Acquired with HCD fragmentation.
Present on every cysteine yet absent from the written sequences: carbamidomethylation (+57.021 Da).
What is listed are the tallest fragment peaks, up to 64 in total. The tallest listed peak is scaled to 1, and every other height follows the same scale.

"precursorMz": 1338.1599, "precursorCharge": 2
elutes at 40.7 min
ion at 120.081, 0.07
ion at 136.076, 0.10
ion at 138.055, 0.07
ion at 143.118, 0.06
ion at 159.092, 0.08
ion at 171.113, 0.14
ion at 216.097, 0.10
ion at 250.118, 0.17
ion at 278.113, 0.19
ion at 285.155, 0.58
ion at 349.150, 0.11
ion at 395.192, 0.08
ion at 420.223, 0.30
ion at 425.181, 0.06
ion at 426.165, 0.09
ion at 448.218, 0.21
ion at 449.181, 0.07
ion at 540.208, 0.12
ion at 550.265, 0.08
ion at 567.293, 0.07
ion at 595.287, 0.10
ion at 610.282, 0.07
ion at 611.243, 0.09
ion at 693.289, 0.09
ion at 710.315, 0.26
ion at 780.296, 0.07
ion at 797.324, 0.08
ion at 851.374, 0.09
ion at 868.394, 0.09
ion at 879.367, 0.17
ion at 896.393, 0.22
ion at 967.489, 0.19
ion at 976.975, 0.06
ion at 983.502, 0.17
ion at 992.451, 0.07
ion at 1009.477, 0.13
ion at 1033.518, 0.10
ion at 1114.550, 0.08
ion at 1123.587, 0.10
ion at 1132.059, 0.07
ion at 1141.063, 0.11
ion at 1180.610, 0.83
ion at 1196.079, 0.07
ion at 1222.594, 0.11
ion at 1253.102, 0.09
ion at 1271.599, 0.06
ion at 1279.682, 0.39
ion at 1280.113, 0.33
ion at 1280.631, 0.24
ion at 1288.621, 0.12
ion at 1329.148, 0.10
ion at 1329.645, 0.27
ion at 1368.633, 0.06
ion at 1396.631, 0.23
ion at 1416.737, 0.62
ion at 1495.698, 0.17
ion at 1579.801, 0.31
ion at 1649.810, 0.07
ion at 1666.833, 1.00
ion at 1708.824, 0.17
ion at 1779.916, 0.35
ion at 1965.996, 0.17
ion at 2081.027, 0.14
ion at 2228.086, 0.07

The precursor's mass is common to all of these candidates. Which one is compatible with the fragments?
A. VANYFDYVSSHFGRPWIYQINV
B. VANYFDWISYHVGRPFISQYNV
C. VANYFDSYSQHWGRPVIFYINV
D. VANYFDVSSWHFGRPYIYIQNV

The answer is B. Compare the matched b and y ions: 14 for A, 32 for B, 14 for C and 15 for D.

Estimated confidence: near certain, 99%
Annotation: y14 (1666.833); y10 (1180.610); y12 (1416.737); b3 (285.155); y11 (1279.682); y15 (1779.916); y21-NH3++ (1280.113); y13 (1579.801); a4 (420.223); parent-NH3++ (1329.645); b6 (710.315); b11 (1396.631); b7 (896.393); b4 (448.218); internal NY (278.113); y8 (967.489); b12 (1495.698); y16++ (983.502); y16 (1965.996); internal NY-CO (250.118); b14 (1708.824); b7-NH3 (879.367); y17 (2081.027); b2 (171.113); b8 (1009.477); internal NYFD (540.208); y21++ (1288.621); b20++ (1222.594); internal ANY (349.150); b19++ (1141.063); b17++ (1033.518); parent-H2O++ (1329.148); Y immonium (136.076); b5 (595.287); internal SQ (216.097); y9 (1123.587); internal YFD (426.165); a7 (868.394); y20++ (1253.102); b6-NH3 (693.289); internal WISY (550.265); y18++ (1114.550); y3 (395.192); W immonium (159.092); F immonium (120.081); b8-NH3 (992.451); y14-NH3 (1649.810); y5 (610.282); y19++ (1196.079); internal FDW (449.181); a5 (567.293); y18 (2228.086); b19-H2O++ (1132.059); a2 (143.118); a11 (1368.633); b16++ (976.975); internal NYF (425.181)